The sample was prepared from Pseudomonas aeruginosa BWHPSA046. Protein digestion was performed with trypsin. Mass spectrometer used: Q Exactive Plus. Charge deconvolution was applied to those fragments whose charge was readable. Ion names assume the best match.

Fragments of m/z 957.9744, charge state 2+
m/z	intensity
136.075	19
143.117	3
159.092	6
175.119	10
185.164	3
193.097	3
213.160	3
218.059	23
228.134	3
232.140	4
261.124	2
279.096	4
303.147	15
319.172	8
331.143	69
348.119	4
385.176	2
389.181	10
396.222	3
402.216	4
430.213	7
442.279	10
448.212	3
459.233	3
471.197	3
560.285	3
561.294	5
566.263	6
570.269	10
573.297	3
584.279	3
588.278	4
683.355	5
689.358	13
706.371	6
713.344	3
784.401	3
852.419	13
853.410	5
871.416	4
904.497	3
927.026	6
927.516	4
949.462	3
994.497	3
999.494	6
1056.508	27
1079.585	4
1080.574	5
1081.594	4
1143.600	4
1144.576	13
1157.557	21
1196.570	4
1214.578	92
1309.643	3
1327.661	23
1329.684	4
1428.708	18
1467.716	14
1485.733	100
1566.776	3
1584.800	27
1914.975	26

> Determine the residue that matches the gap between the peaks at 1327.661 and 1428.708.
The peaks are 101.047 apart, matching threonine (T) with residue mass 101.048.

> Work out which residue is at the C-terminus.
Arginine, symbol R.

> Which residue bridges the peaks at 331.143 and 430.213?
The spacing of 99.070 matches valine (V), whose residue mass is 99.068.

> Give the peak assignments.
* 175.12 = y1
* 232.14 = y2
* 319.17 = y3
* 448.21 = y4
* 561.29 = y5
* 689.36 = y7
* 852.42 = y8
* 999.49 = y9
* 1056.51 = y10
* 1157.56 = y11
* 1214.58 = y12
* 1327.66 = y13
* 1428.71 = y14
* 1485.73 = y15
* 1584.80 = y16
* 218.06 = b2
* 331.14 = b3
* 430.21 = b4
* 588.28 = b6
* 1467.72 = b15
* 1196.57 = y12-18
* 1309.64 = y13-18
* 1566.78 = y16-18
* 570.27 = b6-18
* 683.36 = b7-18
* 303.15 = a3
* 402.22 = a4
* 560.29 = a6
* 949.46 = precursor-17^2
* 185.16 = IV-28 internal
* 213.16 = IV internal
* 136.08 = imm Y

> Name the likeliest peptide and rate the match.
C[+57.0215]GIVGTLGTGFYGALESGR (prob. 0.99)